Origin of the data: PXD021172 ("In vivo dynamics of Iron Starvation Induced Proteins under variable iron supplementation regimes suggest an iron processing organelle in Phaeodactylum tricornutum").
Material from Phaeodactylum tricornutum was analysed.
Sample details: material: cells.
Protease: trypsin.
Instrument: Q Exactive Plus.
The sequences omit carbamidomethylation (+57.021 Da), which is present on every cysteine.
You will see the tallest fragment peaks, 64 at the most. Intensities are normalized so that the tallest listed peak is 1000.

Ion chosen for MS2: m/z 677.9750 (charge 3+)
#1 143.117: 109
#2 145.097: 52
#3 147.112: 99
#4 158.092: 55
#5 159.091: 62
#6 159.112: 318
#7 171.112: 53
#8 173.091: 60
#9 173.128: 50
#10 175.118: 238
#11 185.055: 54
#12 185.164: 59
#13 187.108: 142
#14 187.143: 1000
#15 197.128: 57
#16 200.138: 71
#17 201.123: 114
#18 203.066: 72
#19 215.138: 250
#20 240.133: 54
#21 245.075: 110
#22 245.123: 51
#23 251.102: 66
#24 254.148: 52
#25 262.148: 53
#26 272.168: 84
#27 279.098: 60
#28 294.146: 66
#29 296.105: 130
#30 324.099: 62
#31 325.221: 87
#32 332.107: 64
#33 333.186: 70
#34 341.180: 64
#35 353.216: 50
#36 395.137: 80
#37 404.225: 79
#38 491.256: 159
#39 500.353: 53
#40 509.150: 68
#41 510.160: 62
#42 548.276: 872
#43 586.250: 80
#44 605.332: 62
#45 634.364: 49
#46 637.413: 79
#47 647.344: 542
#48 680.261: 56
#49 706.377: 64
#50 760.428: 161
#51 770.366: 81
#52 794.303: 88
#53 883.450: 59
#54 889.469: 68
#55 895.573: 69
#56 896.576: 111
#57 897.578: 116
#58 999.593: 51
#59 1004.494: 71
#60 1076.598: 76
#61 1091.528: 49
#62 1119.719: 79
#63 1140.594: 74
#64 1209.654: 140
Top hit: CYADGLNFSDELVGSAASR - 0.99
Formula: C85H130N24O32S; Calculated mass: 2030.9004 Da; Mass error: +1.4 ppm; Intensity explained: 39%; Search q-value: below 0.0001; From protein: PsbP C-terminal domain-containing protein (PTTT1_LOCUS44859, A0A8J9T4G4); Species: Phaeodactylum tricornutum; Measured neutral mass: 2030.903 Da
Fragment annotation:
y1-NH3 158.092
y1 175.118
y2-NH3 245.123
y2 262.148
a2 296.105
b2 324.099
SDE internal 332.107
y3 333.186
b3 395.137
y4 404.225
y5 491.256
b4 510.160
y6 548.276
y7 647.344
b6 680.261
y8 760.428
b7 794.303
y9 889.469
y10 1004.494
y11 1091.528